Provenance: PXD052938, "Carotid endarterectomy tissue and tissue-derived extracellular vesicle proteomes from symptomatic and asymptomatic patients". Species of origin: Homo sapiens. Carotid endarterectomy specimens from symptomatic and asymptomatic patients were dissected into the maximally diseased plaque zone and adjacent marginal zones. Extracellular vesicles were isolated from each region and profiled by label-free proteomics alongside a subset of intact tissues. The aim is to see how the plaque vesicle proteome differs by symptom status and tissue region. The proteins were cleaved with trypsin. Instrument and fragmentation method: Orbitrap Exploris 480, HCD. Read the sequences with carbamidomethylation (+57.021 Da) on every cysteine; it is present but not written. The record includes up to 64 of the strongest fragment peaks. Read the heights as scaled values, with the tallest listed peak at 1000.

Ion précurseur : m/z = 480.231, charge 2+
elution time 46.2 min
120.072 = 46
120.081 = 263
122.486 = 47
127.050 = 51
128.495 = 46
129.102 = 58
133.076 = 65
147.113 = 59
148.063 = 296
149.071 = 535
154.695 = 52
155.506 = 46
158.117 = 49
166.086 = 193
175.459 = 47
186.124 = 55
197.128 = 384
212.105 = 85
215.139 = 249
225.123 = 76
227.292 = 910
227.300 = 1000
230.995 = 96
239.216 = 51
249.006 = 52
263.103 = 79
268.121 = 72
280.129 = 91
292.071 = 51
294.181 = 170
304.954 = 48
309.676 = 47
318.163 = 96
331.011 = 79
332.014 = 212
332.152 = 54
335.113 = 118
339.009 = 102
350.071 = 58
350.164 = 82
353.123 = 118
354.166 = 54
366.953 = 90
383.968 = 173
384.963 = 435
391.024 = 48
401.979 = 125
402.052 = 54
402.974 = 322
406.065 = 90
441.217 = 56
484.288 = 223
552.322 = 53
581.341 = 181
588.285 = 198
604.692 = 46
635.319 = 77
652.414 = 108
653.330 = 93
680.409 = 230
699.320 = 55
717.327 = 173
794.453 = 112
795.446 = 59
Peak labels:
m/z 120.08: imm F
m/z 129.10: y1-H2O
m/z 147.11: y1
m/z 215.14: a2
m/z 225.12: b2-H2O
m/z 294.18: y2
m/z 350.16: y5-H2O 2+
m/z 354.17: b3-H2O
m/z 441.22: y3
m/z 588.29: y4
m/z 653.33: y5-CH4SO
m/z 699.32: y5-H2O
m/z 717.33: y5
Possible sequences:
1) ELEFM[+15.9949]FK, very high
Modified residues: oxidation on M5
Calculated mass: 958.4470 Da
Explained intensity: 17%
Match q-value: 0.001
Taxon: Homo sapiens
Measured neutral mass: 958.447 Da